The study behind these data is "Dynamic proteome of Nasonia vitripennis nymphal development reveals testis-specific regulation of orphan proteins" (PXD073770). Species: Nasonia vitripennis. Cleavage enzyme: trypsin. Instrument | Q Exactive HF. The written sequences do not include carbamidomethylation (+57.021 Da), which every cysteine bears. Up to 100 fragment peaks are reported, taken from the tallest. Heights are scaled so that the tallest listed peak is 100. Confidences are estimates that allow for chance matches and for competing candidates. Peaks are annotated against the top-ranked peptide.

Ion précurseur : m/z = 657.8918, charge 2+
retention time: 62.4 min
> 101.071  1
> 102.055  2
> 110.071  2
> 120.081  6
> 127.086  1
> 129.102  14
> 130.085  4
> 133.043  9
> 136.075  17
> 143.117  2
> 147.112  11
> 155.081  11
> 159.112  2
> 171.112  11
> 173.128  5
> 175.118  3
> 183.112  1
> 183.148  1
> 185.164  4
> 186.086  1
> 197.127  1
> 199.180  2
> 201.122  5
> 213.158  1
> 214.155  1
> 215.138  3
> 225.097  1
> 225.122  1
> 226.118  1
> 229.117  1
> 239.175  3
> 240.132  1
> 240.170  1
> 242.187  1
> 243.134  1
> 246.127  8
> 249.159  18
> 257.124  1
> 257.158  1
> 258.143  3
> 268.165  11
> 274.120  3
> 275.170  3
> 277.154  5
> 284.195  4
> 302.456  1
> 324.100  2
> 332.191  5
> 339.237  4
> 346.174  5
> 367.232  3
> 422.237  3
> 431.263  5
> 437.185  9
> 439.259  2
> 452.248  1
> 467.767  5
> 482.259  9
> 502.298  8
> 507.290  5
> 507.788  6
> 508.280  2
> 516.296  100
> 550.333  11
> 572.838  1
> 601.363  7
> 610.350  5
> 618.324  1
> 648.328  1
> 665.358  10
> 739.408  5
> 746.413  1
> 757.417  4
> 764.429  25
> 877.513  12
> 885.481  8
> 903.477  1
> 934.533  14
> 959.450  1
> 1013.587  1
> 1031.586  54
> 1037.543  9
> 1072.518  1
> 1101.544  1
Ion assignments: y9(2+) at 516.296, y9 at 1031.586, y6 at 764.429, y1-H2O at 129.102, y8 at 934.533, y7 at 877.513, internal-PG at 155.081, y1 at 147.112, b2 at 171.112, y4 at 550.333, internal-GIP at 268.165, y5 at 665.358, internal-PGLVD at 482.259, F immonium at 120.081, y9-NH3(2+) at 507.788, y8(2+) at 467.767, y9-H2O(2+) at 507.290, internal-PGLVDK at 610.350, b3 at 284.195, internal-LV-CO at 185.164, y1-NH3 at 130.085, internal-PGLV at 367.232, y2 at 275.170, y3 at 422.237, y2-NH3 at 258.143, a2 at 143.117, y7(2+) at 439.259, Q immonium at 101.071, y5-NH3 at 648.328, y10(2+) at 572.838, y6-H2O at 746.413, internal-LV at 213.158, internal-PG-CO at 127.086, y2-H2O at 257.158
Peptide call: IGIPGLVDKFQK
Probability: 99%
Modifications: none
Elemental formula: C62H103N15O16
Matched intensity: 66%
Backbone bonds with an ion: 10 of 11
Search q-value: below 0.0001
Protein: ATP synthase subunit d, mitochondrial (100120253, A0A7M6UVL4)
Taxon: Nasonia vitripennis
Probably co-isolated: LYCIYVAVGQK (2+, m/z 657.35): b2 at 277.154, y3 at 332.191, y4 at 431.263, b3 at 437.185, y5 at 502.298, y6 at 601.363, y9 at 1037.543